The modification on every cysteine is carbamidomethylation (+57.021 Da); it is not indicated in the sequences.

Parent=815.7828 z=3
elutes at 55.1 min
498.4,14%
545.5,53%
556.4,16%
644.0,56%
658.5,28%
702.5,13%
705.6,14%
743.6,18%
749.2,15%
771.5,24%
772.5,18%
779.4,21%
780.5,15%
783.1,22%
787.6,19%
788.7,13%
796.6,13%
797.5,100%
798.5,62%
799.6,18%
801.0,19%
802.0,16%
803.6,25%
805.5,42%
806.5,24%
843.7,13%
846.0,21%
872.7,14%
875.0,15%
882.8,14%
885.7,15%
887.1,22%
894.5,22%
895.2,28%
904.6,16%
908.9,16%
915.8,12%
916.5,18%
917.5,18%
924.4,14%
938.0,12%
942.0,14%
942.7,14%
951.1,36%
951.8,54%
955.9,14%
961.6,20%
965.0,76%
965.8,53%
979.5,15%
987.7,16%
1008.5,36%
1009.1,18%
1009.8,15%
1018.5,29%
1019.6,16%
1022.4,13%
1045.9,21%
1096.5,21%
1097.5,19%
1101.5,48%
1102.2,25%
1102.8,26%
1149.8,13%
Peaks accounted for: 545.5 is y5; 658.5 is y6 +L; 805.5 is y7 +F; 904.6 is y8 +V; 961.6 is y9 +G; 1018.5 is y10 +G; 1149.8 is y11 +M; 771.5 is b15²⁺; 894.5 is b17²⁺ +VF; 951.1 is b18²⁺ +L; 806.5 is y7 13C; 1019.6 is y10 13C
Potential peptides:
1. VLIKVEEVADVTMGGVFLPETAK, probability 0.90
Modifications: none
Calculated mass: 2444.3236 Da
Mass error: +1.2 ppm
Share of listed intensity explained: 21%
Bonds covered: 7 of 22
Protein match: 20 kDa chaperonin, chloroplastic (CHLRE_12g505850v5, A8IJY7)
Protein's organism: Chlamydomonas reinhardtii
Residues the ladder does not order: V1-T12, P19-K23

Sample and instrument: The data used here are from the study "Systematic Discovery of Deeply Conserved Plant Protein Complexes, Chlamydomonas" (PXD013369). The sample analysed here came from Chlamydomonas reinhardtii. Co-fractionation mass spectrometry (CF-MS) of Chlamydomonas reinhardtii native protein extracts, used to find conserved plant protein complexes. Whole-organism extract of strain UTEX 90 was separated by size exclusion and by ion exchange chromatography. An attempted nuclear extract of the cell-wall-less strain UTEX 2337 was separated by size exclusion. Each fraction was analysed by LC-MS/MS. Recorded for this sample: run type: fraction series; material: whole cells; fraction: 50. The protease used was trypsin. Precursor fragmentation: CID. The fragment scans are low resolution (about ±0.5 m/z).